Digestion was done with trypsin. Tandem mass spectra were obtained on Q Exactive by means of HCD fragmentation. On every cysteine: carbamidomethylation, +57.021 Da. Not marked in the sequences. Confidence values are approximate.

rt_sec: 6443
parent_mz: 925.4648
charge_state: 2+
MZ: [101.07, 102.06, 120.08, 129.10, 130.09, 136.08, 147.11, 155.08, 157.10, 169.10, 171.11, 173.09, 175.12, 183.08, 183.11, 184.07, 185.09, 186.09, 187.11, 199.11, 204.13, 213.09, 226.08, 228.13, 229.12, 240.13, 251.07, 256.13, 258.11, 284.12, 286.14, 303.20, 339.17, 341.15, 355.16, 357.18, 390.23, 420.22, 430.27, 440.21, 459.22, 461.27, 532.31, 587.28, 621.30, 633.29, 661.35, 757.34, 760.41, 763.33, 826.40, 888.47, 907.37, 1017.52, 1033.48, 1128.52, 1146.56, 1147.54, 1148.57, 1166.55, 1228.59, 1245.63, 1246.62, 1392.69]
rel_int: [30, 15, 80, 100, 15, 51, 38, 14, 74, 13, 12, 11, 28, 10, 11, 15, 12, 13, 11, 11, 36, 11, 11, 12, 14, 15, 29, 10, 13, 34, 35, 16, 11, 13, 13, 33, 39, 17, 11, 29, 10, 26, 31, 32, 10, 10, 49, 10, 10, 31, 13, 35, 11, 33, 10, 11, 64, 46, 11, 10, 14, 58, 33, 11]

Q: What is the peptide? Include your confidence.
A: GVEATFVEEQVEAASVGK (confident, 99%)

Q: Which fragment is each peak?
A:
ion	m/z
y(1)	147.11
y(2)	204.13
y(3)	303.20
y(4)	390.23
y(5)	461.27
y(6)	532.31
y(7)	661.35
y(8)	760.41
y(9)	888.47
y(10)	1017.52
y(11)	1146.56
y(12)	1245.63
y(13)	1392.69
b(2)	157.10
b(3)	286.14
b(4)	357.18
y(1)-NH3	130.09
y(2)-NH3	187.11
y(12)-NH3	1228.59
b(4)-H2O	339.17
b(5)-H2O	440.21
b(6)-H2O	587.28
a(2)	129.10
AT-H2O internal	155.08
AT internal	173.09
QV internal	228.13
VE internal	229.12
EQ internal	258.11
Imm-Q	101.07
Imm-E	102.06
Imm-F	120.08

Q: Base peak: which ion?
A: You are looking at a(2) at m/z 129.10, which corresponds to the first 2 residues (GV), charge 1+, minus CO.